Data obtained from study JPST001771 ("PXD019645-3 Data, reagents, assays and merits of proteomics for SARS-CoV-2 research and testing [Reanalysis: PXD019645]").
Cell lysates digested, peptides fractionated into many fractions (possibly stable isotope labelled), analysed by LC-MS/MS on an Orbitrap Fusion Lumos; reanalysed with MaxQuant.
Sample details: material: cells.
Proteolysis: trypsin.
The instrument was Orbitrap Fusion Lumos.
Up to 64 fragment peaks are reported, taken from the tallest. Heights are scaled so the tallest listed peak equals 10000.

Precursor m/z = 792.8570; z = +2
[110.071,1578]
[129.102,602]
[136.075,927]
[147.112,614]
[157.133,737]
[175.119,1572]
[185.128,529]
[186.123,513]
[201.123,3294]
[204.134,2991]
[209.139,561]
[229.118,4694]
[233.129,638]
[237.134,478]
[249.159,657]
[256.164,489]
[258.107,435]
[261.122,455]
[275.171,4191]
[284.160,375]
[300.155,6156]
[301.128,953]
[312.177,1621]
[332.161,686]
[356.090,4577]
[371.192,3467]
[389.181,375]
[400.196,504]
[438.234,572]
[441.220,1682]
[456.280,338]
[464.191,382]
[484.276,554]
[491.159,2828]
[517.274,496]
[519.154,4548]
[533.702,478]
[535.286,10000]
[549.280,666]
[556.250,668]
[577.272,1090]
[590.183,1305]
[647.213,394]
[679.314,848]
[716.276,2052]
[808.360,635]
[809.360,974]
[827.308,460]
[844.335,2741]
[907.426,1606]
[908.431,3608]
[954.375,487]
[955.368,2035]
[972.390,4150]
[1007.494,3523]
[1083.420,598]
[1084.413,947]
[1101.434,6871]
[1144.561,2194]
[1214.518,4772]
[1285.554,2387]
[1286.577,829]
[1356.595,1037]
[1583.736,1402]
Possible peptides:
1. DLAALEQQC[+57.0215]DEHR | 99%
Elemental formula: C63H101N21O25S; Error: -0.2 ppm; Bond coverage: 11 of 12; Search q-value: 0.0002; Precursor neutral mass: 1583.699 Da; Residues the ladder does not order: D1-L2
Marked peaks:
[110.071,1578] Imm-H
[129.102,602] none
[136.075,927] none
[147.112,614] none
[157.133,737] int LA-28
[175.119,1572] y(1)
[185.128,529] int LA
[186.123,513] none
[201.123,3294] a(2)
[204.134,2991] none
[209.139,561] none
[229.118,4694] b(2)
[233.129,638] none
[237.134,478] none
[249.159,657] none
[256.164,489] int LAA
[258.107,435] int EQ
[261.122,455] none
[275.171,4191] none
[284.160,375] none
[300.155,6156] b(3)
[301.128,953] none
[312.177,1621] y(2)
[332.161,686] none
[356.090,4577] none
[371.192,3467] b(4)
[389.181,375] none
[400.196,504] none
[438.234,572] none
[441.220,1682] y(3)
[456.280,338] a(5)
[464.191,382] none
[484.276,554] b(5)
[491.159,2828] none
[517.274,496] none
[519.154,4548] none
[533.702,478] none
[535.286,10000] none
[549.280,666] none
[556.250,668] y(4)
[577.272,1090] none
[590.183,1305] none
[647.213,394] none
[679.314,848] none
[716.276,2052] y(5)
[808.360,635] none
[809.360,974] none
[827.308,460] y(6)-17
[844.335,2741] y(6)
[907.426,1606] none
[908.431,3608] none
[954.375,487] y(7)-18
[955.368,2035] y(7)-17
[972.390,4150] y(7)
[1007.494,3523] none
[1083.420,598] y(8)-18
[1084.413,947] y(8)-17
[1101.434,6871] y(8)
[1144.561,2194] none
[1214.518,4772] y(9)
[1285.554,2387] y(10)
[1286.577,829] none
[1356.595,1037] y(11)
[1583.736,1402] none